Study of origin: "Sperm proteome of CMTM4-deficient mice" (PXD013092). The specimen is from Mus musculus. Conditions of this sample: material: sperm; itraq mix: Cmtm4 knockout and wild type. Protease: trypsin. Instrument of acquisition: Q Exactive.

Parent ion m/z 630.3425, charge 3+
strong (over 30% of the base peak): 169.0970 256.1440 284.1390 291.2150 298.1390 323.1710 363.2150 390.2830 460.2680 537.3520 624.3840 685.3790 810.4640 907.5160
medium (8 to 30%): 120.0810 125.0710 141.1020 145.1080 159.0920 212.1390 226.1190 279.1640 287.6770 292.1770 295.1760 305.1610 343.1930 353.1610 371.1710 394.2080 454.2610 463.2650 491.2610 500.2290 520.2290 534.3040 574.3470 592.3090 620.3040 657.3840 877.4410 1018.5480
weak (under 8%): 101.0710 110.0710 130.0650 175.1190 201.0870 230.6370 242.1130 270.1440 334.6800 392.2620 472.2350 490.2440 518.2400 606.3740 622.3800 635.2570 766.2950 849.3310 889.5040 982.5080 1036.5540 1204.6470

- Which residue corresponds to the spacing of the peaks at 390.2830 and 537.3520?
  Observed difference: 147.0690. Matching residue: phenylalanine (F). Residue mass: 147.0684.

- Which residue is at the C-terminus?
  The residue is lysine (K).

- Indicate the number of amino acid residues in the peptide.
  14 amino acid residues.

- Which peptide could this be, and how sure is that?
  {"[+144.1021]-FAPPQPAEPWSFVK[+144.1021]": "very strong"}

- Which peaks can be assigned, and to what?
  624.3840: y4+ | 685.3790: b5+ | 291.2150: y1+ | 907.5160: y6+ | 323.1710: int(PPQ) | 390.2830: y2+ | 363.2150: b2+ | 169.0970: int(AP) | 298.1390: int(PAE) | 460.2680: b3+ | 537.3520: y3+ | 256.1440: int(PW-CO) | 810.4640: y5+ | 284.1390: int(PW) | 141.1020: int(AP-CO) | 620.3040: int(PPQPAE) | 159.0920: immonium W | 226.1190: int(PQ) | 657.3840: a5+ | 371.1710: int(PWS) | 491.2610: int(PPQPA) | 454.2610: y6++ | 145.1080: intact tag | 394.2080: int(APPQ) | 292.1770: b1+ | 1018.5480: y7-H2O+ | 120.0810: immonium F | 353.1610: int(PWS-H2O) | 606.3740: y4-H2O+ | 201.0870: int(AE) | 101.0710: immonium Q | 982.5080: b8+ | 1204.6470: y9+ | 518.2400: int(PWSF) | 889.5040: y6-H2O+ | 1036.5540: y7+

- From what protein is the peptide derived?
  Carboxylesterase 1C (Ces1c, P23953), residues 65 to 78; number of other genes with the same peptide: 1.

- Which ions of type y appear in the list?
  y1, y2, y3, y4, y5, y6, y7 and y9.

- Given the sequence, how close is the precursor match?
  Theory gives m/z 630.3448; the error is then -3.7 ppm.

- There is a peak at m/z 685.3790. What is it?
  The peak at m/z 685.3790 is the ion b5+, which here means the first 5 residues (FAPPQ), charge 1+.